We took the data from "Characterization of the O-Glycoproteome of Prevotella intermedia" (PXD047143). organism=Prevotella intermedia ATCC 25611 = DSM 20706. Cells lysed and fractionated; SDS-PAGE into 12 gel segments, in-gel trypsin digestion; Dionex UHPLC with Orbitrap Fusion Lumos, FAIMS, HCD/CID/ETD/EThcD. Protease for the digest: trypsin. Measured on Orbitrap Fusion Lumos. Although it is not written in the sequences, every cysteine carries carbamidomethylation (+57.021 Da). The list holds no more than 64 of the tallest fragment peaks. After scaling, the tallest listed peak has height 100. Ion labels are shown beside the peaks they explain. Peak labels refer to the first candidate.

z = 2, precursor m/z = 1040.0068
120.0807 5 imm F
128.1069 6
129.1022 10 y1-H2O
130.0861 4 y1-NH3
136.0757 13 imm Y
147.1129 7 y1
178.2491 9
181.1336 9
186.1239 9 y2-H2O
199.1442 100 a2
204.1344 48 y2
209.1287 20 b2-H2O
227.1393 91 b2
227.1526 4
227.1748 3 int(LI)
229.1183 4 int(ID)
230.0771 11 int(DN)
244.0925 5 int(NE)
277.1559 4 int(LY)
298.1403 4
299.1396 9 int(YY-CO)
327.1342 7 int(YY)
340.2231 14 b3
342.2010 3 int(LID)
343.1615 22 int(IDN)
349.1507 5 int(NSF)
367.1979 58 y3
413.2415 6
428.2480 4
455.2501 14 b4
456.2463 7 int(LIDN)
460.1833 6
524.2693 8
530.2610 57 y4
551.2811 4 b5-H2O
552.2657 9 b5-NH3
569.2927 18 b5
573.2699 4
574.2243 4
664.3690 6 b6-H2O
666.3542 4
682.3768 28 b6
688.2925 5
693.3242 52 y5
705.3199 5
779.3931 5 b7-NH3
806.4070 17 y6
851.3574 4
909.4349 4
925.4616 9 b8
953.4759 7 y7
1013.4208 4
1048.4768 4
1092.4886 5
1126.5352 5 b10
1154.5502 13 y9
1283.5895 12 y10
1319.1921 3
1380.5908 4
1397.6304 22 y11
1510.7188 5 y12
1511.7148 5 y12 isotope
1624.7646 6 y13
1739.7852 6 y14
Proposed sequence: (ac)-ALIDNLNENSFLYYYGK - weak
Precursor neutral mass: 2077.999 Da